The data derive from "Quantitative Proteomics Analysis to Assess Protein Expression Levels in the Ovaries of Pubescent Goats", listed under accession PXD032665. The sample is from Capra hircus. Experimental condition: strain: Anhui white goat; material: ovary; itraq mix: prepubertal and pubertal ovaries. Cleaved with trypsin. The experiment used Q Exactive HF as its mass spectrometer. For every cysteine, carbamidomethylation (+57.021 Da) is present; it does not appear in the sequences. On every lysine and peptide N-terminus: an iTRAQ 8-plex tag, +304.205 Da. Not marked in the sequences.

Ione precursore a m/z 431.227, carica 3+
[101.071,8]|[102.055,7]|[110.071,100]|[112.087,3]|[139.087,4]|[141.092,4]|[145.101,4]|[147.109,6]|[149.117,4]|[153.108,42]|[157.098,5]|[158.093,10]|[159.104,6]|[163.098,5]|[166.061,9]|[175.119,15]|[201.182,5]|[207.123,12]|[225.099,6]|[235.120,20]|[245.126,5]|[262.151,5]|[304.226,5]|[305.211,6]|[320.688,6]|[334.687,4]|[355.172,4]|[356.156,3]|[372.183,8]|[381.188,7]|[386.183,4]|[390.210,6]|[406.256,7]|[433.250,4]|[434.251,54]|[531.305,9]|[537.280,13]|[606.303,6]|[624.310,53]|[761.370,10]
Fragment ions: 175.119 is y1, 262.151 is y2, 390.210 is y3, 537.280 is y4, 624.310 is y5, 761.370 is y6, 381.188 is y6++, 434.251 is b1, 531.305 is b2, 334.687 is b3++, 158.093 is y1-NH3, 245.126 is y2-NH3, 606.303 is y5-H2O, 372.183 is y6-H2O++, 207.123 is PH-CO internal, 225.099 is HS internal, 235.120 is PH internal, 101.071 is immonium Q, 102.055 is immonium E, 110.071 is immonium H, 112.087 is immonium R-NH3, 305.211 is cleaved tag
Interpretation: EPHSFQSR
Est. probability: 99%
Theoretical neutral mass: 1290.6624 Da
Cleavages seen: 7 of 7
Protein match: MYG1 exonuclease (MYG1, A0A452G852)
Protein positions: 309-316
Taxon: Capra hircus
Order not shown by the fragments: none